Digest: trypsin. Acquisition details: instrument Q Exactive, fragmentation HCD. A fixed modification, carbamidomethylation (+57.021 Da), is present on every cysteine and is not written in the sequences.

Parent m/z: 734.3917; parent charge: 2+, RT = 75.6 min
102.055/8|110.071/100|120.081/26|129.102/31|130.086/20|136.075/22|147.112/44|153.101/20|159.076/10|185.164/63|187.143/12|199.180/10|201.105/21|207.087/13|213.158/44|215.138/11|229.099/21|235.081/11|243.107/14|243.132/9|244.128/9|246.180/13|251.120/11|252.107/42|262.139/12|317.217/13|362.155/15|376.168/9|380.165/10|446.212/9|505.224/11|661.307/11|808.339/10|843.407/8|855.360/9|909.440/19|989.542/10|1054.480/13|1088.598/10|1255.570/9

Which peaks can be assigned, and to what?
147.112 is y1+ +K | 246.180 is y2+ +V | 317.217 is y3+ +A | 989.542 is y9+ | 252.107 is b2+ +HN | 380.165 is b3+ +Q | 909.440 is b8+ | 129.102 is y1-H2O+ | 130.086 is y1-NH3+ | 235.081 is b2-NH3+ | 362.155 is b3-H2O+ | 446.212 is b8-H2O++ | 215.138 is int(LE-CO) | 243.107 is int(NQ) | 243.132 is int(LE) | 102.055 is imm E | 110.071 is imm H

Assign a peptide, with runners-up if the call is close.
HNQVETSLLEAVK
Certainty: secure
Could also be: -

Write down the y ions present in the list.
y1, y2, y3 and y9.